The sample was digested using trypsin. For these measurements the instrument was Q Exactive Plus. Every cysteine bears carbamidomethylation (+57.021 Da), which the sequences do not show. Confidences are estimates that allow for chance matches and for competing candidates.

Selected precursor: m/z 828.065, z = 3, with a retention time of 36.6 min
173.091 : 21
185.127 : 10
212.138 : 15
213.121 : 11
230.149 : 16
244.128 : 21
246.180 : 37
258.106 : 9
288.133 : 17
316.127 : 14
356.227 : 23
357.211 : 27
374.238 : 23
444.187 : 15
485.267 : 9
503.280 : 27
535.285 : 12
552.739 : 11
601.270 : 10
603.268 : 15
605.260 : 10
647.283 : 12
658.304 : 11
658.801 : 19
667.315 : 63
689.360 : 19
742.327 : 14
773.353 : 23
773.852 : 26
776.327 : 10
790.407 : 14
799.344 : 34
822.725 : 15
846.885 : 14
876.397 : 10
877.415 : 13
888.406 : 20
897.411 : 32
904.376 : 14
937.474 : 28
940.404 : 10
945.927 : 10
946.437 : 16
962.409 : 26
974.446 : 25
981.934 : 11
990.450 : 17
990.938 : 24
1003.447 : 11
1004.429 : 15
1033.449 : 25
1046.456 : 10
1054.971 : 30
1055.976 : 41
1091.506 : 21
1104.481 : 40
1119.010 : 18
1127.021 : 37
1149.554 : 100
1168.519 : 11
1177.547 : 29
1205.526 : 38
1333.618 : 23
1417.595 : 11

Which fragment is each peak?
246.180 [y2]; 374.238 [y3]; 503.280 [y4]; 689.360 [y5]; 790.407 [y6]; 937.474 [y7]; 1149.554 [y9]; 877.415 [y14^2+]; 945.927 [y15^2+]; 974.446 [y16^2+]; 1055.976 [y17^2+]; 1091.506 [y18^2+]; 1127.021 [y19^2+]; 1177.547 [y20^2+]; 230.149 [b2]; 535.285 [b5]; 1333.618 [b12]; 667.315 [b12^2+]; 773.353 [b14^2+]; 846.885 [b15^2+]; 897.411 [b16^2+]; 990.450 [b17^2+]; 1054.971 [b18^2+]; 1119.010 [b19^2+]; 356.227 [y3-H2O]; 357.211 [y3-NH3]; 485.267 [y4-H2O]; 212.138 [b2-H2O]; 213.121 [b2-NH3]; 658.304 [b12-H2O^2+]; 658.801 [b12-NH3^2+]; 888.406 [b16-H2O^2+]; 981.934 [b17-NH3^2+]; 1046.456 [b18-NH3^2+]; 173.091 [int TA]; 244.128 [int TAA]; 258.106 [int EQ]; 288.133 [int TW]; 316.127 [int WE]; 444.187 [int WEQ]; 647.283 [int PDFTW]; 773.852 [b14^2+ isotope]; 946.437 [y15^2+ isotope]

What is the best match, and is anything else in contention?
KTAAYGHFGREDPDFTWEQVK, probability 0.99

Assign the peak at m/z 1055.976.
m/z 1055.976, ion y17^2+, the last 17 residues (YGHFGREDPDFTWEQVK), charge 2+.

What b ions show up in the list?
b2, b5, b12, b14, b15, b16, b17, b18 and b19.

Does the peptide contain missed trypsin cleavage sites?
2 (after K1 and R10).

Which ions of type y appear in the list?
y2, y3, y4, y5, y6, y7, y9, y14, y15, y16, y17, y18, y19 and y20.